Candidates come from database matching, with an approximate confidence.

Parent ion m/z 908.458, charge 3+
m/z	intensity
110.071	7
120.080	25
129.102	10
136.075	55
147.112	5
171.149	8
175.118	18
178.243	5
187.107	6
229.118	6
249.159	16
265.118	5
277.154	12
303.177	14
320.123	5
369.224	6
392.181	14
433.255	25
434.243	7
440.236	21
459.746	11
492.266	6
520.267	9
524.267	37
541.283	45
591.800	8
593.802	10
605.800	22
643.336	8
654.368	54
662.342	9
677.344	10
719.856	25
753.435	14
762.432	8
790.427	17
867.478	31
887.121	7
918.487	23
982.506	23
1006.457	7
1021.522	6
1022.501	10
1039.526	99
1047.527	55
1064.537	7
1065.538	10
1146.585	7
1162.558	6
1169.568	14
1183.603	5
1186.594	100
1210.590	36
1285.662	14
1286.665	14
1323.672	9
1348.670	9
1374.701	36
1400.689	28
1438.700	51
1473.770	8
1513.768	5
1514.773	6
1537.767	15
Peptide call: YLRPM[Oxidation]IQEYLDVFGDNVITHQR
Posterior probability: 99%
Other possibilities: n/a
PTMs: oxidation on M5 | Chemical formula: C122H187N33O36S | Calculated monoisotopic mass: 2722.3537 Da | Matched intensity: 91% | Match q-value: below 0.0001 | Precursor neutral mass: 2722.352 Da
Assignments:
110.071	7	imm. H
120.080	25	imm. F
129.102	10	?
136.075	55	imm. Y
147.112	5	?
171.149	8	?
175.118	18	y1
178.243	5	?
187.107	6	?
229.118	6	int(LD)
249.159	16	a2
265.118	5	?
277.154	12	b2
303.177	14	y2
320.123	5	int(FGD)
369.224	6	?
392.181	14	int(YLD)
433.255	25	b3
434.243	7	y7 2+
440.236	21	y3
459.746	11	b7 2+
492.266	6	?
520.267	9	y9 2+
524.267	37	b8 2+
541.283	45	y4
591.800	8	?
593.802	10	y10 2+
605.800	22	b9 2+
643.336	8	y11 2+
654.368	54	y5
662.342	9	b10 2+
677.344	10	b5
719.856	25	b11 2+
753.435	14	y6
762.432	8	a6
790.427	17	b6
867.478	31	y7
887.121	7	precursor-CH4SO 3+
918.487	23	b7
982.506	23	y8
1006.457	7	?
1021.522	6	y9-H2O
1022.501	10	y9-NH3
1039.526	99	y9
1047.527	55	b8
1064.537	7	?
1065.538	10	?
1146.585	7	b9-CH4SO
1162.558	6	?
1169.568	14	y10-NH3
1183.603	5	?
1186.594	100	y10
1210.590	36	b9
1285.662	14	y11
1286.665	14	y11 13C
1323.672	9	b10
1348.670	9	?
1374.701	36	b11-CH4SO
1400.689	28	y12
1438.700	51	b11
1473.770	8	b12-CH4SO
1513.768	5	y13
1514.773	6	y13 13C
1537.767	15	b12

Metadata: The origin of the sample is Prevotella intermedia ATCC 25611 = DSM 20706. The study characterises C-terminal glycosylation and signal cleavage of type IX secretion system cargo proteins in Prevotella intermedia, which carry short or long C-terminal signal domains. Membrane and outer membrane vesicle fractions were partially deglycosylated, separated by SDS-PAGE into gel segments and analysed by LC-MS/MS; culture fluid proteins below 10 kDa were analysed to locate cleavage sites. Sample details: strain: ATCC 25611; medium: brain-heart infusion and tryptic soy broth with hemin, vitamin K and cysteine; time: 24 h growth. Protease used: trypsin. Instrument = Orbitrap Fusion Lumos.